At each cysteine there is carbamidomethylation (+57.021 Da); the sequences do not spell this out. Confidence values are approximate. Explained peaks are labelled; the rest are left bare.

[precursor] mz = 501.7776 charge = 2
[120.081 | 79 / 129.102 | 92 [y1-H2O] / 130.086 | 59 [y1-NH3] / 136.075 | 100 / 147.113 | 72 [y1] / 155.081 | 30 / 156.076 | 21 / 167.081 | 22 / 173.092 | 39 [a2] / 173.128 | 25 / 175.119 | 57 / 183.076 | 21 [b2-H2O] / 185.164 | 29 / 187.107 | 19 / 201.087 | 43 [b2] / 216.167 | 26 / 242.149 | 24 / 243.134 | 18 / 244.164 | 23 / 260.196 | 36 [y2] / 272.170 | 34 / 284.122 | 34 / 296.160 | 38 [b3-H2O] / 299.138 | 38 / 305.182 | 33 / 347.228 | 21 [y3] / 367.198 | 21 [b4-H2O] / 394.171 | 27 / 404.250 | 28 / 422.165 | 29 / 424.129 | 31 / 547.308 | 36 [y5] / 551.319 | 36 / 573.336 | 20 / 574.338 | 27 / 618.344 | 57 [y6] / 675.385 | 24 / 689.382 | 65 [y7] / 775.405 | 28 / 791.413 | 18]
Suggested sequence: EALAAAESLK (0.99)
Modified residues: none | Formula: C43H75N11O16 | Calculated mass: 1001.5393 Da | Precursor mass error: +1.3 ppm | Backbone bonds with an ion: 7 of 9 | Protein match: Transketolase (Tkt, P40142) | Location: 514-523 | Taxon: Mus musculus | Specificity: one end was not made by the enzyme

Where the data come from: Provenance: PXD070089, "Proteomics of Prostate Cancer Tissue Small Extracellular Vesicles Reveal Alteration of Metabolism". Species of origin: Mus musculus. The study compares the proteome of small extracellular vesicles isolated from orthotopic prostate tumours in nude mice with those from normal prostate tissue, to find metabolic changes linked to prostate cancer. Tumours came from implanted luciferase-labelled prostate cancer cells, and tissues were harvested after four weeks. Sample details: material: prostate tissue small extracellular vesicles; extract: ultracentrifugation with iodixanol density cushion. Digestion enzyme: trypsin. Run on Q Exactive HF, fragmented with HCD.